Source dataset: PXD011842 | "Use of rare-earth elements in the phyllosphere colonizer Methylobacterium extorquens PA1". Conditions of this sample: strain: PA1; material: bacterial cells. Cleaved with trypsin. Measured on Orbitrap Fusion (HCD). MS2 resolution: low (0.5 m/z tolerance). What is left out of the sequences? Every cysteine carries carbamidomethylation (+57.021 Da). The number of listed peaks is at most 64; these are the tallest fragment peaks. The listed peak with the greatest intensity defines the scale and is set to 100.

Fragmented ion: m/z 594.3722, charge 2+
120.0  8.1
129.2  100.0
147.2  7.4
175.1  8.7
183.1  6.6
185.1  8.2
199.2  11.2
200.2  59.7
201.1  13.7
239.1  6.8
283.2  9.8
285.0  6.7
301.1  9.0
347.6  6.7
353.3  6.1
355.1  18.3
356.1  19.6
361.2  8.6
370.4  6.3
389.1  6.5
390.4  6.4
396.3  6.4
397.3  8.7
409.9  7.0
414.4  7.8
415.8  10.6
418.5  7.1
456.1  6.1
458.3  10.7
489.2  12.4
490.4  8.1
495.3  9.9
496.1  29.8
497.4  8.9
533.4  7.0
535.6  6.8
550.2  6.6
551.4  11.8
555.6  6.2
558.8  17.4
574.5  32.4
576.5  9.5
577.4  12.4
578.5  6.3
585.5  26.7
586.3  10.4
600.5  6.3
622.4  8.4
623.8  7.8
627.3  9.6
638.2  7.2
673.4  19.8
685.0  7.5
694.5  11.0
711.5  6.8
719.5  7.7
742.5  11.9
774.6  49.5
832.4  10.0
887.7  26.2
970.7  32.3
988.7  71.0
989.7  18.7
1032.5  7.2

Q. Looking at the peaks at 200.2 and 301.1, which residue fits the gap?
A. The gap equals 100.9 and corresponds to threonine (T), which has a residue mass of 101.0.

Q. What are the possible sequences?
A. AKTLTVGGVTLK (confident, 99%)

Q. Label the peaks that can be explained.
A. 129.2 y1-18, 147.2 y1, 183.1 b2-17, 200.2 b2, 283.2 b3-18, 301.1 b3, 361.2 y3, 396.3 b4-18, 397.3 b4-17, 414.4 b4, 497.4 b5-18, 574.5 y6, 585.5 prec-18(2+), 673.4 y7, 711.5 b8-17, 774.6 y8, 887.7 y9, 970.7 y10-18, 988.7 y10, 989.7 y10+i